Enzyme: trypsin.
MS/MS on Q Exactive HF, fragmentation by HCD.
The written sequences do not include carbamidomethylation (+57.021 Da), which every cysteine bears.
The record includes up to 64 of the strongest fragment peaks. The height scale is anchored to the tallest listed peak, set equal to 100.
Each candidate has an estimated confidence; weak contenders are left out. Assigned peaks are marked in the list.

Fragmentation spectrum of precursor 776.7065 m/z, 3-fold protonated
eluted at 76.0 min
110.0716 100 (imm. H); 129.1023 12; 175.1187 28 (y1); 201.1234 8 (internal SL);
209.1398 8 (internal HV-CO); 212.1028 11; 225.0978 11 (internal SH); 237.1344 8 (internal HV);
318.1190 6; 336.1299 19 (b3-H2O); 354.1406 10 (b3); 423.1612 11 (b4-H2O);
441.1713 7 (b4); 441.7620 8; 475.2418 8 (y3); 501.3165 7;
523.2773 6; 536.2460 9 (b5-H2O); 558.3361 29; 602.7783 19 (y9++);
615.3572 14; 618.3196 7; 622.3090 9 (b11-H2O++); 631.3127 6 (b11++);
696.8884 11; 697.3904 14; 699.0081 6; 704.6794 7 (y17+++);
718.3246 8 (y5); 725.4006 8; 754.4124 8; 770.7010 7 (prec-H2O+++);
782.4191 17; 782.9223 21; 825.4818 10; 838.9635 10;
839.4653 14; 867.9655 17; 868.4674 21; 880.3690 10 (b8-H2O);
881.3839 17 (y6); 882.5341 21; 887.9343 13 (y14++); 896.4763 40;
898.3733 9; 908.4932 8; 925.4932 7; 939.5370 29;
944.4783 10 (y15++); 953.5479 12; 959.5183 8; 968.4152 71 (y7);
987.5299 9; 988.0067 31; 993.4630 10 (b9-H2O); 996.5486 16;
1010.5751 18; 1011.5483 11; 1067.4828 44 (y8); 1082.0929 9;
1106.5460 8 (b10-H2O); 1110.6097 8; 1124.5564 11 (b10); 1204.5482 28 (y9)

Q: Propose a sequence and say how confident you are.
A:
1. ESHSLTQDLLHVSYNEYHR - 0.99